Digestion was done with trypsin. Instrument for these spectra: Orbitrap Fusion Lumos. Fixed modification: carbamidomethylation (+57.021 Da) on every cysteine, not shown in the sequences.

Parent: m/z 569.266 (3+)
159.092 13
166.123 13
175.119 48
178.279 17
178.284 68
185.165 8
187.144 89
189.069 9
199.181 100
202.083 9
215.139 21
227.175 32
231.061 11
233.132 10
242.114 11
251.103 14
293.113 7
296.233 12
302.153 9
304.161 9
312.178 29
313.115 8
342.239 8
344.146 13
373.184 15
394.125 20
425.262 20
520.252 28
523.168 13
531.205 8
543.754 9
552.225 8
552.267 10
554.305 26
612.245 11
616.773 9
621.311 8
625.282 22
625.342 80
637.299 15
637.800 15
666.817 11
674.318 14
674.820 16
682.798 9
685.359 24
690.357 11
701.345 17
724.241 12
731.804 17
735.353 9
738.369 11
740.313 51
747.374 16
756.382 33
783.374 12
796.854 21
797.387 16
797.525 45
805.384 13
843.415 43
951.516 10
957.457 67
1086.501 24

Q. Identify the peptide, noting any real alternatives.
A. LLDDYENSMAELHR (high)

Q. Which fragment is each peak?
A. 175.12 y(1) | 199.18 a(2) | 202.08 NS internal | 227.18 b(2) | 231.06 DD internal | 293.11 YE internal | 312.18 y(2) | 344.15 LDD internal | 394.13 DDY internal | 425.26 y(3) | 523.17 DDYE internal | 543.75 y(9)++ | 554.31 y(4) | 616.77 y(10)-NH3++ | 625.28 y(10)++ | 625.34 y(5) | 682.80 y(11)++ | 731.80 y(12)-NH3++ | 738.37 y(6)-H2O | 740.31 y(12)++ | 756.38 y(6) | 796.85 y(13)++ | 843.42 y(7) | 957.46 y(8) | 1086.50 y(9)

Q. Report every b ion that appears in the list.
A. b2.

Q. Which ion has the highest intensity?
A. Ion a(2) is the peak at m/z 199.181: the first 2 residues (LL), charge 1+, minus CO.

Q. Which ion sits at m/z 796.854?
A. Peak m/z 796.854 -> y(13)++: the last 13 residues (LDDYENSMAELHR), charge 2+.

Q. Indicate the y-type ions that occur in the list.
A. y1, y2, y3, y4, y5, y6, y7, y8, y9, y10, y11, y12 and y13.